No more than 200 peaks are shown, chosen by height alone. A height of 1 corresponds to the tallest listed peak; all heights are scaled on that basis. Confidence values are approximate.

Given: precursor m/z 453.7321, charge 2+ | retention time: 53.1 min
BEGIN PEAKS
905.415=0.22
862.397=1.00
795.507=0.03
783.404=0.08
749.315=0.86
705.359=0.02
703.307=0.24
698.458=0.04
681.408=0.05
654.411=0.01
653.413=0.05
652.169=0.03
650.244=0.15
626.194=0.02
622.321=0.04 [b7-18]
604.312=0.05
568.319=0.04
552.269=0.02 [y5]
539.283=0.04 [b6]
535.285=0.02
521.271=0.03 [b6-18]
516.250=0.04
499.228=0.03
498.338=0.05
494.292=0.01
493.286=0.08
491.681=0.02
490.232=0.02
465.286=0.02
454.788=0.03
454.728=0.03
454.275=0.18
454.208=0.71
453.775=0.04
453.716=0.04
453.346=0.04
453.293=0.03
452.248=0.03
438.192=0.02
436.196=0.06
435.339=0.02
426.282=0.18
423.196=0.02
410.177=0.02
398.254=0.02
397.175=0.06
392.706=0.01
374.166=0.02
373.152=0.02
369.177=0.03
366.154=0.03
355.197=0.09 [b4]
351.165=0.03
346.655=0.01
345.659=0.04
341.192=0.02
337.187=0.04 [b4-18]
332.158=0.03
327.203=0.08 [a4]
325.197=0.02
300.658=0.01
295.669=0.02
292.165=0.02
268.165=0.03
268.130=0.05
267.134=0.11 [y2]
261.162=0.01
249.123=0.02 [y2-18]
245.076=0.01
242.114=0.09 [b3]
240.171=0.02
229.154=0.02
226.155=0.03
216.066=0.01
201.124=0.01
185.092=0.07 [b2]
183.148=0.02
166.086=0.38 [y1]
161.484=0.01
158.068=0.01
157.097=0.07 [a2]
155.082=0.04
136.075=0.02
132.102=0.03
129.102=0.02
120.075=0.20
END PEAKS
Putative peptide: SPGLPSTTF, probability 99%
Molecular formula: C41H63N9O14; Monoisotopic mass: 905.4494 Da; Bonds covered: 6 of 8; Organism: Homo sapiens; Observed mass: 905.450 Da

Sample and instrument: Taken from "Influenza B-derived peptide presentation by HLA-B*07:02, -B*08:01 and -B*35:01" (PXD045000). The sample is from Homo sapiens. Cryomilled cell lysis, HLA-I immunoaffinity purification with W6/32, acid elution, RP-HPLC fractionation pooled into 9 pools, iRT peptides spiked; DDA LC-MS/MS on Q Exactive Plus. Note that the peptides were measured with no protease digestion.